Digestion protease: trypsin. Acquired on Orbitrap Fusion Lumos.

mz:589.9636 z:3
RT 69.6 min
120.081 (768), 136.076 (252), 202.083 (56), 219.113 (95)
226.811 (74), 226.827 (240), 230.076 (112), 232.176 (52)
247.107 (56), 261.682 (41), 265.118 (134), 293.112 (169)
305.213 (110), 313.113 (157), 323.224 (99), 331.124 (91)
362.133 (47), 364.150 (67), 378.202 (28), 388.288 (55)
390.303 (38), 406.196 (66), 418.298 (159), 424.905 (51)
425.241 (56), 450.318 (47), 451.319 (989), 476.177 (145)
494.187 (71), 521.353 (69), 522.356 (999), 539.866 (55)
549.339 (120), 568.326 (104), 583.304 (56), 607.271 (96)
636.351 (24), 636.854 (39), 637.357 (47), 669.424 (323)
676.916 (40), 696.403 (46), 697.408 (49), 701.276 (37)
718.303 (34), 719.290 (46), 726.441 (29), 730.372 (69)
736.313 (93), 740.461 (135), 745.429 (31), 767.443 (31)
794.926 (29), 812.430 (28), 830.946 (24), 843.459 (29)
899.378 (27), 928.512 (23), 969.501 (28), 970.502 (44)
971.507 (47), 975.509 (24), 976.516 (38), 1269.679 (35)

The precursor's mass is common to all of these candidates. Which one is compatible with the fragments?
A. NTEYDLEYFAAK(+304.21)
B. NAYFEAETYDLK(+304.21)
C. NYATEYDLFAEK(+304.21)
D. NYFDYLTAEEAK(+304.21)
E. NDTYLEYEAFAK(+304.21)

E; NDTYLEYEAFAK(+304.21). b and y ion matches: 5 for A, 1 for B, 1 for C, 3 for D and 11 for E.

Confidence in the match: 0.99
Peak assignments: 451.319 y1+ +K(+304.21), 522.356 y2+ +A, 261.682 y2++, 669.424 y3+ +F, 740.461 y4+ +A, 230.076 b2+ +ND, 331.124 b3+ +T, 494.187 b4+ +Y, 607.271 b5+ +L, 736.313 b6+ +E, 899.378 b7+ +Y, 313.113 b3-H2O+, 476.177 b4-H2O+, 718.303 b6-H2O+, 719.290 b6-NH3+, 202.083 a2+, 219.113 AF internal, 247.107 TY-H2O internal, 265.118 TY internal, 293.112 EY internal, 364.150 YEA internal, 378.202 TYL internal, 406.196 YLE internal, 120.081 immonium F, 136.076 immonium Y, 305.213 intact tag